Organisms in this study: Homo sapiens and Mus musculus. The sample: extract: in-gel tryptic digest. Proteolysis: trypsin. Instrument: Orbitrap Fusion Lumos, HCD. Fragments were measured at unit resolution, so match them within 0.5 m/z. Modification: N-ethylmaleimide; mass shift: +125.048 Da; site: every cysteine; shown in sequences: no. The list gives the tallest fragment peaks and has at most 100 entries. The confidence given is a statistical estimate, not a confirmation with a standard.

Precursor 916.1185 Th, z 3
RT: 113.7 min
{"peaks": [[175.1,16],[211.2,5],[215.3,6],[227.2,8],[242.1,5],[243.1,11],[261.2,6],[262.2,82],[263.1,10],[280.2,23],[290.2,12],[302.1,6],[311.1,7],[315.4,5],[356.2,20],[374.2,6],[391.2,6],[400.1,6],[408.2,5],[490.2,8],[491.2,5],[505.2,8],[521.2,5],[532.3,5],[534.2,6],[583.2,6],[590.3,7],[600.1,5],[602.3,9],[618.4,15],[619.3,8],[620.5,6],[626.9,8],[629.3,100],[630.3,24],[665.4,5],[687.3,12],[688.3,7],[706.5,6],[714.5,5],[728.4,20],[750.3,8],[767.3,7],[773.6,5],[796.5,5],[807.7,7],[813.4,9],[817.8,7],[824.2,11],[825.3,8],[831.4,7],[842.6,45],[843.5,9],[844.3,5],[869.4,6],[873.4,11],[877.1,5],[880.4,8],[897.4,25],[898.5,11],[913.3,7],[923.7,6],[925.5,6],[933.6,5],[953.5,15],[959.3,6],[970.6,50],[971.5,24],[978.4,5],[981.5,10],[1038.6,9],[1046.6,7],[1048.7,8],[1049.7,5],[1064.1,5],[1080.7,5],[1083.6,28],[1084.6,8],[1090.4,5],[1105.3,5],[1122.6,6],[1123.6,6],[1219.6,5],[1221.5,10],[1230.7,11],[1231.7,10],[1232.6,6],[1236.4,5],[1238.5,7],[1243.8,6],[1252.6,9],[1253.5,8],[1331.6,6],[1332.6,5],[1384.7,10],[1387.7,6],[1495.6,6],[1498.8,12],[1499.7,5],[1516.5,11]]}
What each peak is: {"175.1": "y1", "290.2": "y2", "532.3": "y4", "629.3": "y5", "728.4": "y6", "842.6": "y7", "970.6": "y8", "1083.6": "y9", "1230.7": "y10", "1331.6": "y11", "877.1": "y14(2+)", "925.5": "y15(2+)", "280.2": "b2", "687.3": "b5", "897.4": "b7", "1123.6": "b9", "1252.6": "b10", "626.9": "b10(2+)", "262.2": "b2-H2O", "869.4": "a7", "630.3": "y5 13C", "843.5": "y7 13C", "898.5": "b7 13C", "971.5": "y8 13C", "1084.6": "y9 13C", "1231.7": "y10 13C", "1253.5": "b10 13C", "1332.6": "y11 13C"}
Shortlist:
1. EKPYFPIPEEYTFIQNVPLEDR with a sodium ion in place of a proton (+21.982 Da); the site is not settled (probable, 90%)
Source protein: Heterogeneous nuclear ribonucleoprotein U (HNRNPU, Q00839)
Residues: 463-484